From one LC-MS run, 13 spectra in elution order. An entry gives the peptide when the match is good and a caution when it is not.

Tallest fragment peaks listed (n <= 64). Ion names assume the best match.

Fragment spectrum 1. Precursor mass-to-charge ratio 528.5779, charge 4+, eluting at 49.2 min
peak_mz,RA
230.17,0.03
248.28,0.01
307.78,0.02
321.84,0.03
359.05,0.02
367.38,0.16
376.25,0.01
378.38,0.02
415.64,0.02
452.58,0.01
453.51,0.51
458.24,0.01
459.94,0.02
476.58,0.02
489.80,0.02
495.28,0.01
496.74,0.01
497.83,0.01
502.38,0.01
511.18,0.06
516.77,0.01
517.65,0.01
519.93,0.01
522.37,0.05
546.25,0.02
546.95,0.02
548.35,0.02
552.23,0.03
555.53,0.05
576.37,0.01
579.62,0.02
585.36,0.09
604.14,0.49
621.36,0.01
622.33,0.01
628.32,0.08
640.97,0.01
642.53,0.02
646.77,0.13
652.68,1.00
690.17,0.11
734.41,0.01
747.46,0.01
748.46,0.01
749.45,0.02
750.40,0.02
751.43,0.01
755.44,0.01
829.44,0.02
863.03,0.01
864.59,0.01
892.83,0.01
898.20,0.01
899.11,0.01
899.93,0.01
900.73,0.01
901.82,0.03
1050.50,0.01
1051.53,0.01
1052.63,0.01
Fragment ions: 367.38 [y2^2], 453.51 [y4^2], 511.18 [y5^2], 552.23 [y8^3], 585.36 [y9^3], 604.14 [b6^2], 690.17 [b8^2]
Candidate: [TMT6plex]-EVYIK[TMT6plex]N[Deamidated]GDK[TMT6plex]K[TMT6plex]
Conf.: confident, 98%
Alternative assignments: none close
Taxon: Homo sapiens; Order not fixed by the main ion series: Y3-K5, G7-D8

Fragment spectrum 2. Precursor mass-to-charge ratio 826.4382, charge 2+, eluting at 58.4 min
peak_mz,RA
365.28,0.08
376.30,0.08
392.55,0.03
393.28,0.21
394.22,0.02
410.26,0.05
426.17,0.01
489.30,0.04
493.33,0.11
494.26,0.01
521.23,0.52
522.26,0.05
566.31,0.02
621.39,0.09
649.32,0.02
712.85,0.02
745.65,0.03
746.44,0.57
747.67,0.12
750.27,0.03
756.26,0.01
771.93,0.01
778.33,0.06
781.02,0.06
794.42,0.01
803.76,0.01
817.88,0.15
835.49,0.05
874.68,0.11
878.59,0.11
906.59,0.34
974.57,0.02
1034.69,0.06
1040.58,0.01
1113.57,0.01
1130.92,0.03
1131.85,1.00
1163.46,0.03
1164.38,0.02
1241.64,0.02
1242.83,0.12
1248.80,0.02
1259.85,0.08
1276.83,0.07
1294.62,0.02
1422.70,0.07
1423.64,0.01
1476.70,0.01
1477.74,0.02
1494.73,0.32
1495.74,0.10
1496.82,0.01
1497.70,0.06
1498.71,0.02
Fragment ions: 376.30 [y1], 489.30 [y2], 649.32 [y3], 746.44 [y4], 874.68 [y6], 1034.69 [y7], 1131.85 [y8], 566.31 [y8^2], 1259.85 [y9], 393.28 [b1], 521.23 [b2], 778.33 [b4], 835.49 [b5], 906.59 [b6], 1163.46 [b8], 1276.83 [b9], 1242.83 [y9-NH3], 365.28 [a1], 493.33 [a2], 878.59 [a6], 817.88 [precursor-H2O^2], 394.22 [b1+i], 522.26 [b2+i], 1164.38 [b8+i]
Candidate: [TMT6plex]-YQPC[Carbamidomethyl]GAPC[Carbamidomethyl]LK[TMT6plex]
Conf.: confident, 99%
Alternative assignments: none close
Taxon: Homo sapiens; Peptide ends: one end was not made by the enzyme; Order not fixed by the main ion series: none

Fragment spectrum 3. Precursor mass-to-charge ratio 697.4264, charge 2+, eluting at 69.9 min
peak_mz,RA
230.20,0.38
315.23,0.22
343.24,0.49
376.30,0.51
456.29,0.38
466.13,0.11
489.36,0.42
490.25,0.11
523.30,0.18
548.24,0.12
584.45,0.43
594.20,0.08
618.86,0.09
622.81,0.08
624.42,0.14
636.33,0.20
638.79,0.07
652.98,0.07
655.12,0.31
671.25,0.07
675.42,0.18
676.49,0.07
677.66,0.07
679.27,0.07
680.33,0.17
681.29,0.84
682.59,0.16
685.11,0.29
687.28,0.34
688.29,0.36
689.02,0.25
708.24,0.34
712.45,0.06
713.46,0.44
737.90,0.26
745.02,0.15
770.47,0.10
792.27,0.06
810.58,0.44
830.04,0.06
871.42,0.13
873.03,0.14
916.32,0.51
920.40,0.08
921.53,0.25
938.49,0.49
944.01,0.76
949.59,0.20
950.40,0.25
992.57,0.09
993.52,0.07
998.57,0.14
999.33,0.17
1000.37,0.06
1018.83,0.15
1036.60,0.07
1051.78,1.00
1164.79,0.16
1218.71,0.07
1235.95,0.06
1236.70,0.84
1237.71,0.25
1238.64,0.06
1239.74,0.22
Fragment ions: 376.30 [y1], 523.30 [y2], 624.42 [y3], 681.29 [y4], 810.58 [y5], 938.49 [y6], 1051.78 [y7], 343.24 [b1], 456.29 [b2], 584.45 [b3], 713.46 [b4], 770.47 [b5], 871.42 [b6], 920.40 [y6-H2O], 921.53 [y6-NH3], 315.23 [a1], 688.29 [precursor-H2O^2]
Candidate: [TMT6plex]-ILQEGTFK[TMT6plex]
Conf.: confident, 99%
Alternative assignments: none close
Taxon: Homo sapiens; Peptide ends: one end was not made by the enzyme; Order not fixed by the main ion series: none

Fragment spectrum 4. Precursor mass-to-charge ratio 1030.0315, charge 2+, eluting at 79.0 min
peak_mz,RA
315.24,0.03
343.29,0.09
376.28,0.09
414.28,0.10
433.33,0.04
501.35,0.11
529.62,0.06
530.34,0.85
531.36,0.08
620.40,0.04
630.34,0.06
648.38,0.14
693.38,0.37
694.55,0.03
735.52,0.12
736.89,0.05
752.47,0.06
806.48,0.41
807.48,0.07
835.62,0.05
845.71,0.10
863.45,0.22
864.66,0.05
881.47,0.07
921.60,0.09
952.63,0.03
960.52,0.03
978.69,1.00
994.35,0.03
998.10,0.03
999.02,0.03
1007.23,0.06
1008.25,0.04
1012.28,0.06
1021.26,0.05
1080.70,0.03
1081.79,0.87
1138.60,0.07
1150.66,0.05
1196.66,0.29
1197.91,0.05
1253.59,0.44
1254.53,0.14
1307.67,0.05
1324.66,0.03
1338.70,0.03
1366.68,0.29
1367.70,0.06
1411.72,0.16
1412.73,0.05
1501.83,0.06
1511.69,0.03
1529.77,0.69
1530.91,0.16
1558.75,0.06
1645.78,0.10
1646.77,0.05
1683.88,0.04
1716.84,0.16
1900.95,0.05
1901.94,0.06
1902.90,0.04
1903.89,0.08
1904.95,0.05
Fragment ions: 376.28 [y1], 433.33 [y2], 530.34 [y3], 693.38 [y4], 806.48 [y5], 921.60 [y6], 1081.79 [y7], 1196.66 [y8], 1324.66 [y9], 1411.72 [y10], 1558.75 [y11], 1645.78 [y12], 1716.84 [y13], 343.29 [b1], 414.28 [b2], 501.35 [b3], 648.38 [b4], 735.52 [b5], 863.45 [b6], 978.69 [b7], 1138.60 [b8], 1253.59 [b9], 1366.68 [b10], 1529.77 [b11], 1683.88 [b13], 1307.67 [y9-NH3], 630.34 [b4-H2O], 960.52 [b7-H2O], 1511.69 [b11-H2O], 315.24 [a1], 620.40 [a4], 835.62 [a6], 1338.70 [a10], 1501.83 [a11], 1021.26 [precursor-H2O^2], 531.36 [y3+i], 694.55 [y4+i], 807.48 [y5+i], 1254.53 [b9+i], 1367.70 [b10+i], 1412.73 [y10+i], 1530.91 [b11+i], 1646.77 [y12+i]
Candidate: [TMT6plex]-IASFSQN[Deamidated]C[Carbamidomethyl]DIYPGK[TMT6plex]
Conf.: confident, 99%
Alternative assignments: none close
Taxon: Homo sapiens; Order not fixed by the main ion series: none

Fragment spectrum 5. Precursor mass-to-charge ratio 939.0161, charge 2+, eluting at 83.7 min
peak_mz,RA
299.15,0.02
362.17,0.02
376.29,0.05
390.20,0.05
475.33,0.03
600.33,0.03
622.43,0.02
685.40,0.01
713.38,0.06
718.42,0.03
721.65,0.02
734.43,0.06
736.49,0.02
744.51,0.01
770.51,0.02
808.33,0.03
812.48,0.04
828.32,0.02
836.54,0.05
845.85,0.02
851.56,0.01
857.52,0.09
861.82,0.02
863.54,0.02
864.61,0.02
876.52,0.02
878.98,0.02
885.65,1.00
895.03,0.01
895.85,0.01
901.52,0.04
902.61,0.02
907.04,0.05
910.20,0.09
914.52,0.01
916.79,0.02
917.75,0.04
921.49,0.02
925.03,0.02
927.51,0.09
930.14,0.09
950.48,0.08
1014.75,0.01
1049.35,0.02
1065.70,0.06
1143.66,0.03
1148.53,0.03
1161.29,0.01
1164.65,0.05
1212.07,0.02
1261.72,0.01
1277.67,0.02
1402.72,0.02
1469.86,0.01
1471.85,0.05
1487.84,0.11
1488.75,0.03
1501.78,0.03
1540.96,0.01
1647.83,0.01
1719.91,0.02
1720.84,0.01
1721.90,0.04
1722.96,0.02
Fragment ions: 376.29 [y1], 475.33 [y2], 734.43 [y4], 950.48 [y6], 1164.65 [y8], 1277.67 [y9], 1487.84 [y11], 390.20 [b1], 600.33 [b3], 713.38 [b4], 812.48 [b5], 927.51 [b6], 1143.66 [b8], 1402.72 [b10], 1501.78 [b11], 1469.86 [y11-H2O], 362.17 [a1], 930.14 [precursor-H2O^2], 1488.75 [y11+i]
Candidate: [TMT6plex]-C[Carbamidomethyl]PLLVDSEGW[Oxidation]VK[TMT6plex]
Conf.: leaning, 75%
Alternative assignments: none close

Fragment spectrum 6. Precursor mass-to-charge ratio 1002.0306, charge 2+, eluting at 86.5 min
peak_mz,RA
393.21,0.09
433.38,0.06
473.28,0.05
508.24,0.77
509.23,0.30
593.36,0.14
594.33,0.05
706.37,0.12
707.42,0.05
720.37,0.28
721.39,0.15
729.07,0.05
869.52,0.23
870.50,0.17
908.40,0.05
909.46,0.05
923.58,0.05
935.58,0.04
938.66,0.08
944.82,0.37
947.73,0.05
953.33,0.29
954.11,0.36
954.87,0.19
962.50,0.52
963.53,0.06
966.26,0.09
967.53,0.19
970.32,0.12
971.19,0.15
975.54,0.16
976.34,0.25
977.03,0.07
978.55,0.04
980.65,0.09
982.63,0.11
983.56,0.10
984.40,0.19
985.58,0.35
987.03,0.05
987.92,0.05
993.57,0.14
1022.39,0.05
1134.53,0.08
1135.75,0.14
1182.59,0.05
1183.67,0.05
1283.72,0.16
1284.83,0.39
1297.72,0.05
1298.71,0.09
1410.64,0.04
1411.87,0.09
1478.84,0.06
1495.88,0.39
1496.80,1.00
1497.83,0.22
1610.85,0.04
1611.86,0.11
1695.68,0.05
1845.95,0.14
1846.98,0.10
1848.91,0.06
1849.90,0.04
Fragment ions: 433.38 [y2], 593.36 [y3], 706.37 [y4], 869.52 [y5], 982.63 [y6], 1182.59 [y8], 1283.72 [y9], 1495.88 [y11], 1610.85 [y12], 393.21 [b1], 508.24 [b2], 720.37 [b4], 908.40 [b6], 1134.53 [b8], 1297.72 [b9], 1410.64 [b10], 1478.84 [y11-NH3], 509.23 [b2+i], 594.33 [y3+i], 707.42 [y4+i], 721.39 [b4+i]
Candidate: [TMT6plex]-YDPDTSIIYLC[Carbamidomethyl]GK[TMT6plex]
Conf.: confident, 99%
Alternative assignments: none close
Taxon: Homo sapiens; Peptide ends: one end was not made by the enzyme; Order not fixed by the main ion series: P3-D4, G12-K13

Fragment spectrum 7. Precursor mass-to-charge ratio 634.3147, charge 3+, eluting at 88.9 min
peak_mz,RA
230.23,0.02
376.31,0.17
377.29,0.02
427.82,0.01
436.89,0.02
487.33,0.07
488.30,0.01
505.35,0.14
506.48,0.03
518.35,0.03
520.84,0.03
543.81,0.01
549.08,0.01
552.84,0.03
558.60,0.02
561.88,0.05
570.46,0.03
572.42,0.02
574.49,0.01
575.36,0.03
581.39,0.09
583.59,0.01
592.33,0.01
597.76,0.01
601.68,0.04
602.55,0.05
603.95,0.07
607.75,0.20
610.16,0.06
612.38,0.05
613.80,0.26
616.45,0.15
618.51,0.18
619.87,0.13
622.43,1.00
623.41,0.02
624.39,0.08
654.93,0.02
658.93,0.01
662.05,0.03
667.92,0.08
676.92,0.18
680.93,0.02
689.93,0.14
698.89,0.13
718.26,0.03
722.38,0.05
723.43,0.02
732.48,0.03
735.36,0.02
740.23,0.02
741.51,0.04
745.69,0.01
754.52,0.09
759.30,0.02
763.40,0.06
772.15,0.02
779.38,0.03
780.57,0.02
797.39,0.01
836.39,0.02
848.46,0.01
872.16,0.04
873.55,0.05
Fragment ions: 376.31 [y1], 505.35 [y2], 518.35 [y6^2], 561.88 [y7^2], 575.36 [b3], 722.38 [b4], 779.38 [b5], 698.89 [b10^2], 763.40 [b11^2], 487.33 [y2-H2O], 581.39 [y8-H2O^2], 689.93 [b10-H2O^2], 754.52 [b11-H2O^2], 377.29 [y1+i], 488.30 [y2-H2O+i], 506.48 [y2+i], 723.43 [b4+i], 780.57 [b5+i]
Candidate: [TMT6plex]-TLMFGSYLDDEK[TMT6plex] and an aluminium ion in place of three protons (+23.958 Da), position not fixed by the fragments
Conf.: fairly confident, 90%
Alternative assignments: none close
Taxon: Homo sapiens

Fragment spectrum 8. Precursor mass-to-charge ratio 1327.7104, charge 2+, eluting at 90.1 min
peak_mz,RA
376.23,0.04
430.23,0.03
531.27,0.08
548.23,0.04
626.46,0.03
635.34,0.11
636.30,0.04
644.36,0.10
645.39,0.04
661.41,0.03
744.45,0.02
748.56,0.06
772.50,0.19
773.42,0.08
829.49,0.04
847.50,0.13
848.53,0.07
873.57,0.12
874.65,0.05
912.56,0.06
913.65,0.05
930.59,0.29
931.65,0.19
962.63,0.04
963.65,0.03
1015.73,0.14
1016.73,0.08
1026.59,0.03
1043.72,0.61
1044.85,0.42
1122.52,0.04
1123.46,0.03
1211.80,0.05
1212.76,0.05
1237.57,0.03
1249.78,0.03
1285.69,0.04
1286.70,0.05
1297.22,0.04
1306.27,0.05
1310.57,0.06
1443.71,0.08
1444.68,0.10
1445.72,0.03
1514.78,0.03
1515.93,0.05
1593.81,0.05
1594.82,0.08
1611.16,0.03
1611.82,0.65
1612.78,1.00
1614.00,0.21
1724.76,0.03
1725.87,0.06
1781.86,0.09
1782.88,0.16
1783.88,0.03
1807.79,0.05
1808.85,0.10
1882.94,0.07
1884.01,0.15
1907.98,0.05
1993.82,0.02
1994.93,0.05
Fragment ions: 376.23 [y1], 548.23 [y3], 635.34 [y4], 748.56 [y5], 847.50 [y6], 962.63 [y7], 1122.52 [y8], 1285.69 [y9], 1443.71 [y11], 1611.82 [y13], 1724.76 [y14], 1781.86 [y15], 1882.94 [y16], 430.23 [b2], 644.36 [b4], 772.50 [b5], 873.57 [b6], 930.59 [b7], 1043.72 [b8], 1211.80 [b10], 1807.79 [b15], 829.49 [y6-H2O], 1593.81 [y13-H2O], 1594.82 [y13-NH3], 626.46 [b4-H2O], 912.56 [b7-H2O], 1026.59 [b8-NH3], 1515.93 [b13-NH3], 744.45 [a5], 1015.73 [a8], 531.27 [b3 or y3-NH3], 636.30 [y4+i], 645.39 [b4+i], 773.42 [b5+i], 848.53 [y6+i], 874.65 [b6+i], 931.65 [b7+i], 1044.85 [b8+i], 1123.46 [y8+i]
Candidate: [TMT6plex]-SLTLQTGLPAGTYC[Carbamidomethyl]DVISGDK[TMT6plex]
Conf.: confident, 99%
Alternative assignments: none close
Peptide ends: one end was not made by the enzyme; Order not fixed by the main ion series: S1-L2, T3-L4, P9-A10, G11-T12, G19-D20

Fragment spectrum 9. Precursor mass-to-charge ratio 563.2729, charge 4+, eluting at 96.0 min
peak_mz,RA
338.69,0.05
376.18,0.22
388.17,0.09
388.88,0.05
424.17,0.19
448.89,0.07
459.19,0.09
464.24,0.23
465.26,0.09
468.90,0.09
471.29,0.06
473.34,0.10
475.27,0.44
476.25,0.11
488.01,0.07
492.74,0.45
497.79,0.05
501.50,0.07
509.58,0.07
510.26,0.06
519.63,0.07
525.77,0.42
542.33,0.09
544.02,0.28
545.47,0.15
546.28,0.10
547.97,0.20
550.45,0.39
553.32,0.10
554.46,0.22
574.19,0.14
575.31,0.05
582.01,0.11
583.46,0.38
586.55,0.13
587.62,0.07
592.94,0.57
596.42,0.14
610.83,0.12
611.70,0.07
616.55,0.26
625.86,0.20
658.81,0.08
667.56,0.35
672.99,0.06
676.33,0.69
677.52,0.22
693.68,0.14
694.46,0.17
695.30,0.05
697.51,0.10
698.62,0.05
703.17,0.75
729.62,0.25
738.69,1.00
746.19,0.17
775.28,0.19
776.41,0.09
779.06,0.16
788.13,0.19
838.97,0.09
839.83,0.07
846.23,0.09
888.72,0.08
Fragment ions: 376.18 [y3], 475.27 [y4], 574.19 [y5], 610.83 [y10^2], 667.56 [y11^2], 703.17 [y12^2], 738.69 [y13^2], 788.13 [y14^2], 464.24 [b2], 676.33 [b4], 838.97 [b13^2], 550.45 [b9-H2O^2], 465.26 [b2+i], 476.25 [y4+i], 575.31 [y5+i], 677.52 [b4+i]
Candidate: [TMT6plex]-AYPDVAALSDGYWVVSNR and a calcium ion in place of two protons (+37.947 Da), position not fixed by the fragments
Conf.: fairly confident, 90%
Alternative assignments: none close
Taxon: Homo sapiens

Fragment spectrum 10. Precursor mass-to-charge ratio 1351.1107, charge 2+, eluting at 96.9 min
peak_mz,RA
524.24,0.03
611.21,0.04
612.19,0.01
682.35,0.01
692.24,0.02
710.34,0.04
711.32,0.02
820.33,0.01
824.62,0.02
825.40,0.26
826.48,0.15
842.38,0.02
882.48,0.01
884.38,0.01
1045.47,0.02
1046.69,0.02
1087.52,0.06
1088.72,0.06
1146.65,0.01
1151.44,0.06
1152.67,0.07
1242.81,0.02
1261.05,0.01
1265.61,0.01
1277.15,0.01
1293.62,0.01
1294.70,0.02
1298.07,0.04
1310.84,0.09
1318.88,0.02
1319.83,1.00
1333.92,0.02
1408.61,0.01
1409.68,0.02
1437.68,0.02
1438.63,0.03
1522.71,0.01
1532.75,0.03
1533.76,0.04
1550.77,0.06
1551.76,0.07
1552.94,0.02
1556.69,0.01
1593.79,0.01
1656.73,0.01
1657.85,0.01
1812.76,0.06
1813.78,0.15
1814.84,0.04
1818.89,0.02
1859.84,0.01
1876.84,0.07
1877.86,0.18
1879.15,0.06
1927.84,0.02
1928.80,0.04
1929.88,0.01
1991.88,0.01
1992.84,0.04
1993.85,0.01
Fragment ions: 1151.44 [y10], 1876.84 [y17], 524.24 [b2], 611.21 [b3], 710.34 [b4], 825.40 [b5], 1550.77 [b12], 1532.75 [b12-H2O], 1533.76 [b12-NH3], 612.19 [b3+i], 711.32 [b4+i], 826.48 [b5+i]
Candidate: [TMT6plex]-MYSVN[Deamidated]GYTFGSLPGLSM[Oxidation]C[Carbamidomethyl]AEDR
Conf.: fairly confident, 85%
Alternative assignments: [TMT6plex]-MYSVN[Deamidated]GYTFGSLP[Oxidation]GLSMC[Carbamidomethyl]AEDR [doubtful, 15%]
Taxon: Homo sapiens; Order not fixed by the main ion series: M1-Y2, G6-L12, P13-R22

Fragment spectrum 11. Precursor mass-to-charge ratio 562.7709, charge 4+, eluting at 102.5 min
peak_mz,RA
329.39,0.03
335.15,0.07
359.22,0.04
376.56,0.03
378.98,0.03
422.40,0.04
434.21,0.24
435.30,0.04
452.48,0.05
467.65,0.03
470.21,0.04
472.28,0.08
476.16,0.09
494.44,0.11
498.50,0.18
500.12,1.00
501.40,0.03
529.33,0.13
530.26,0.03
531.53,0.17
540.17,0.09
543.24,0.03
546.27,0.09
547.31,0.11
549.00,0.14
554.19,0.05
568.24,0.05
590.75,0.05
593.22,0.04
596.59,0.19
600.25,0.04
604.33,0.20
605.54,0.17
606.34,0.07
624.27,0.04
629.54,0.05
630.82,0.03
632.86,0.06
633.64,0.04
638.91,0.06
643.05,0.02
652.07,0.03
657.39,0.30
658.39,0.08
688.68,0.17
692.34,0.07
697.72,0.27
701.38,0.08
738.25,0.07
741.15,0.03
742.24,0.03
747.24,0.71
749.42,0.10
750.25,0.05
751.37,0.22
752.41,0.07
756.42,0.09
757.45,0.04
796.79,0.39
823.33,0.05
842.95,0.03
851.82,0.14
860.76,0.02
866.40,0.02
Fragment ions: 335.15 [y2], 434.21 [y3], 547.31 [y4], 604.33 [y5], 751.37 [y6], 632.86 [y10^2], 697.72 [y11^2], 747.24 [y12^2], 796.79 [y13^2], 359.22 [b1], 472.28 [b2], 529.33 [b3], 657.39 [b4], 756.42 [b5], 749.42 [b11^2], 435.30 [y3+i], 658.39 [b4+i], 752.41 [y6+i], 757.45 [b5+i]
Candidate: [TMT6plex]-ELGQVVEC[Carbamidomethyl]SLDFGLVC[Carbamidomethyl]R + a calcium ion in place of two protons (+37.947 Da) (site open)
Conf.: fairly confident, 90%
Alternative assignments: none close
Taxon: Homo sapiens

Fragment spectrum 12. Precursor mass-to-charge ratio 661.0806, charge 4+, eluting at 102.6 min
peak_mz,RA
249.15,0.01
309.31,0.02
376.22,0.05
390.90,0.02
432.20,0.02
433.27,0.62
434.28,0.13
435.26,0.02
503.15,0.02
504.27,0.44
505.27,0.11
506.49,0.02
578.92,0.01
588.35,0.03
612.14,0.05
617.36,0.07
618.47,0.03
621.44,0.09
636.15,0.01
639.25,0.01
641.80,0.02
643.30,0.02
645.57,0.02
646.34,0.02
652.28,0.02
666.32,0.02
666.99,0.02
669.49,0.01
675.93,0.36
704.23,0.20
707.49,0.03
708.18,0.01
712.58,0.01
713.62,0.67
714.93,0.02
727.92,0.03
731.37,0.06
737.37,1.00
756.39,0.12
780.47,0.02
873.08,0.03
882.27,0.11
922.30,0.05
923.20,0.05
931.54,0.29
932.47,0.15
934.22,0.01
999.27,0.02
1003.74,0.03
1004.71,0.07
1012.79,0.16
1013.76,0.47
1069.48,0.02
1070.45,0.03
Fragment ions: 376.22 [y1], 433.27 [y2], 504.27 [y3], 617.36 [y4], 309.31 [y4^2], 588.35 [b3], 882.27 [b15^2], 931.54 [b16^2], 1012.79 [b17^2], 1069.48 [b18^2], 731.37 [y12-H2O^2], 756.39 [b5-H2O], 922.30 [b16-H2O^2], 434.28 [y2+i], 505.27 [y3+i], 618.47 [y4+i]
Candidate: [TMT6plex]-IMNGEADAMSLDGGFVYIAGK[TMT6plex] + an aluminium ion in place of three protons (+23.958 Da) (site open)
Conf.: tentative, 40%
Alternative assignments: none close

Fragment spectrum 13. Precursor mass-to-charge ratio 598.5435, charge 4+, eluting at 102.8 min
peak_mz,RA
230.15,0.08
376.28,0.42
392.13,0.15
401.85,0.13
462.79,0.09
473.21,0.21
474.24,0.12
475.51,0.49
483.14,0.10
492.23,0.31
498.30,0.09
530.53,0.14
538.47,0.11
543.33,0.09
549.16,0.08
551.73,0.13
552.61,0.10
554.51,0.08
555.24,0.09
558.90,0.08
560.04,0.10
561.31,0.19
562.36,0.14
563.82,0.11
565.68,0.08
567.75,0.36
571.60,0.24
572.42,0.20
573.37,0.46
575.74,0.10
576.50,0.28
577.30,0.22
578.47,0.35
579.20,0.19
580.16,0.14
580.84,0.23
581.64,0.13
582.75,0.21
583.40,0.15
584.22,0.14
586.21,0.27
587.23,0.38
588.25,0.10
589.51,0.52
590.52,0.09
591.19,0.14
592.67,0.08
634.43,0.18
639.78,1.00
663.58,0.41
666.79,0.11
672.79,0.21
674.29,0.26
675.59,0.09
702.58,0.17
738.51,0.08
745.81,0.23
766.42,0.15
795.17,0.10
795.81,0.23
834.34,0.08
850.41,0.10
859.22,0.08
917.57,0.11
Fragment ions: 376.28 [y1], 475.51 [y2], 702.58 [y9^2], 561.31 [b3], 917.57 [b6], 745.81 [b10^2], 543.33 [b3-H2O], 674.29 [b4 or y4], 795.81 [y11^2 or b11^2]
Candidate: [TMT6plex]-EDSLQDAWDYVQAQVK[TMT6plex] and a calcium ion in place of two protons (+37.947 Da), position not fixed by the fragments
Conf.: fairly confident, 90%
Alternative assignments: none close
Taxon: Homo sapiens

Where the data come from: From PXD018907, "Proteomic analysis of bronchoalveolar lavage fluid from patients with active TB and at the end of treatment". Sample from Homo sapiens. Recorded for this sample: material: bronchoalveolar lavage fluid supernatant; mixed groups: active TB pretreatment and end of treatment in one TMT set; extract: albumin and IgG depleted, C18 StageTip fractionated peptides; fraction: fraction 6. Proteins were subjected to digestion with trypsin. MS/MS on Orbitrap Fusion Lumos, fragmentation by CID. Expect fragment mass errors of up to 0.5 m/z.